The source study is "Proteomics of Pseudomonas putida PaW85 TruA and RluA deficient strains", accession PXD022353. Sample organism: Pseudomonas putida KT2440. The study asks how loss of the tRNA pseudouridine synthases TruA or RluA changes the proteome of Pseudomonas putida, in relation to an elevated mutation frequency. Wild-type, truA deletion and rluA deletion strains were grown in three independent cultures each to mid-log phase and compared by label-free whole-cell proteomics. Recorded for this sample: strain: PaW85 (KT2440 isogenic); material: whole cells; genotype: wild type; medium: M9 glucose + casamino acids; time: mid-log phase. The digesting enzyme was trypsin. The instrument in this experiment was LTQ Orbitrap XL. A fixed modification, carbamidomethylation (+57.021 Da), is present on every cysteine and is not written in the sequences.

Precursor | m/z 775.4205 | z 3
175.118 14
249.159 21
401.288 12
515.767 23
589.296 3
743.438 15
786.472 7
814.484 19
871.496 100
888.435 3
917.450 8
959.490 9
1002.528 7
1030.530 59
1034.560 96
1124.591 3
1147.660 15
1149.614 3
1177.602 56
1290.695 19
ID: IGVARDEAFAFIYGANLDLLR
Posterior probability: 65%
Alternatives: IGVARDEAFAFLYGANLDLLR, probability 30%
Interpreted peaks for the leading candidate:
  175.118 y(1)
  249.159 b(5)++
  401.288 y(3)
  515.767 b(10)++
  589.296 b(11)++
  743.438 y(6)
  814.484 y(7)
  871.496 y(8)
  959.490 b(9)
  1002.528 a(10)
  1030.530 b(10)
  1034.560 y(9)
  1147.660 y(10)
  1177.602 b(11)
  1290.695 b(12)